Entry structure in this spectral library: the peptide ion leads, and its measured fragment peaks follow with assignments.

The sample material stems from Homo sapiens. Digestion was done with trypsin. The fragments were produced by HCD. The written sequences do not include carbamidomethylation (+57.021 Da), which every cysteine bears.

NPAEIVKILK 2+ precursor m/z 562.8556
127.067 ... 8
129.104 ... 90 y1-H2O
130.087 ... 57 y1-NH3
131.758 ... 8
136.077 ... 12
141.103 ... 15 internal PA-CO
146.065 ... 11
147.114 ... 100 y1
147.124 ... 11
169.098 ... 34 internal PA
173.129 ... 13
177.396 ... 9
184.109 ... 25 a2
190.727 ... 11
195.078 ... 59 b2-NH3
199.182 ... 12
212.104 ... 95 b2
213.393 ... 11
228.171 ... 14 internal VK
242.686 ... 12
260.198 ... 64 y2
265.130 ... 20 b3-H2O
266.115 ... 31 b3-NH3
272.334 ... 13
283.142 ... 30 b3
284.011 ... 25
294.953 ... 23
298.141 ... 27 internal PAE
330.923 ... 24
371.000 ... 57
373.283 ... 28 y3
389.011 ... 22
389.192 ... 15
412.185 ... 30 b4
464.959 ... 21
501.379 ... 31 y4
505.838 ... 18 y9^2+
583.389 ... 26
600.449 ... 70 y5
609.297 ... 19
713.535 ... 90 y6
823.833 ... 15
842.571 ... 90 y7
913.613 ... 77 y8
1010.680 ... 17
Estimated probability: 0.99

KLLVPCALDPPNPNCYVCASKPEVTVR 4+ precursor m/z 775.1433
101.071 ... 5
102.055 ... 10 immonium E
104.053 ... 7
110.071 ... 7
120.081 ... 29
129.102 ... 21
133.043 ... 6 immonium C(cam)
136.075 ... 13 immonium Y
137.103 ... 6
137.116 ... 11
144.076 ... 5
155.126 ... 7
159.091 ... 13
167.081 ... 6
172.071 ... 12
175.118 ... 6 y1
183.149 ... 7
184.108 ... 4
185.091 ... 8
185.127 ... 6
199.181 ... 4
201.123 ... 5
212.102 ... 12
213.087 ... 5
216.133 ... 5
227.175 ... 5
241.095 ... 7
256.166 ... 4
258.088 ... 10
309.155 ... 18 internal PPN
321.201 ... 6
329.126 ... 10 internal PCA
355.270 ... 4 b3
372.132 ... 5 internal PNC
426.342 ... 8 a4
442.209 ... 7 internal PCAL
454.337 ... 48 b4
474.305 ... 4 y4
475.318 ... 17
557.237 ... 59 internal PCALD
573.797 ... 5 y10^2+
581.302 ... 9
593.955 ... 16 y15^3+
604.360 ... 5
609.368 ... 4
609.869 ... 5
656.298 ... 5
664.315 ... 7 y17^3+
690.987 ... 7
696.669 ... 66 y18^3+
697.003 ... 100 y18^3+ isotope
700.396 ... 48 y6
705.365 ... 4
710.324 ... 6
733.405 ... 17
741.354 ... 5
758.363 ... 5
772.166 ... 6
772.362 ... 7
772.775 ... 4
780.372 ... 5
782.461 ... 15 b7
784.877 ... 6 y13^2+
792.137 ... 6
792.383 ... 10
793.457 ... 5
832.473 ... 18
841.902 ... 6 y14^2+
865.392 ... 6
867.077 ... 4
869.421 ... 6
869.675 ... 6
882.405 ... 7
890.427 ... 44 y15^2+
895.552 ... 8
896.533 ... 5
904.441 ... 4
915.534 ... 8 y8
926.696 ... 6
931.439 ... 7
942.410 ... 5
943.429 ... 5
947.445 ... 11 y16^2+
953.434 ... 5
979.543 ... 19
986.570 ... 6 y9
993.579 ... 6
995.975 ... 24 y17^2+
1010.568 ... 58 b9
1013.560 ... 4
1035.988 ... 4 y18-NH3^2+
1044.501 ... 43 y18^2+
1050.579 ... 13
1102.518 ... 7
1146.589 ... 17 y10
1179.625 ... 15
1218.719 ... 5
1245.641 ... 5
1280.664 ... 6
1318.725 ... 6 b12
Estimated probability: 0.99

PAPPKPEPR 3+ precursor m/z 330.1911
101.072 ... 3
104.053 ... 5
110.071 ... 9
112.087 ... 2 immonium R-NH3
115.087 ... 7
116.071 ... 3
119.049 ... 3
120.081 ... 6
124.113 ... 3
125.071 ... 3
126.055 ... 5
129.102 ... 85
130.086 ... 14
136.076 ... 28
137.117 ... 4
141.066 ... 2
141.102 ... 84 a2
147.044 ... 3
147.113 ... 31
157.097 ... 3
167.117 ... 5
169.097 ... 51 b2
169.133 ... 61
173.128 ... 8
175.119 ... 18 y1
185.127 ... 23
185.165 ... 8
195.112 ... 8
198.622 ... 4
199.107 ... 9
199.181 ... 11
201.123 ... 11
207.627 ... 7
212.139 ... 6
217.137 ... 33
223.119 ... 5
226.155 ... 41
227.103 ... 9
241.129 ... 31
245.132 ... 4
249.637 ... 21 y4^2+
255.145 ... 11 y2-NH3
256.166 ... 4
258.156 ... 21
260.197 ... 27
266.150 ... 14 b3
272.172 ... 100 y2
274.159 ... 9 y7^3+
298.839 ... 6
308.195 ... 5
313.683 ... 8 y5^2+
316.708 ... 4
318.191 ... 7
318.677 ... 5
323.209 ... 25 internal PPK
325.185 ... 3
326.196 ... 5
327.136 ... 7
333.190 ... 5
335.209 ... 4 a4
345.157 ... 5
359.265 ... 12
362.211 ... 20 y6^2+
363.203 ... 10 b4
373.250 ... 10
376.192 ... 4
398.175 ... 3
401.212 ... 11 y3
410.738 ... 69 y7^2+
411.746 ... 9
414.246 ... 4
415.194 ... 4
416.195 ... 96
424.231 ... 13
431.238 ... 5
432.188 ... 15
436.227 ... 5
437.282 ... 6
442.237 ... 11
446.257 ... 6 y8^2+
447.758 ... 5
460.258 ... 2
460.313 ... 8
481.245 ... 2 y4-NH3
494.297 ... 4
498.267 ... 100 y4
501.277 ... 7
511.262 ... 16
512.257 ... 2
516.296 ... 4
521.308 ... 4
523.261 ... 13
529.276 ... 8
544.321 ... 4
547.235 ... 71
549.305 ... 15 internal PPKPE
626.360 ... 14 y5
630.319 ... 4
636.341 ... 4
723.414 ... 70 y6
Estimated probability: 0.99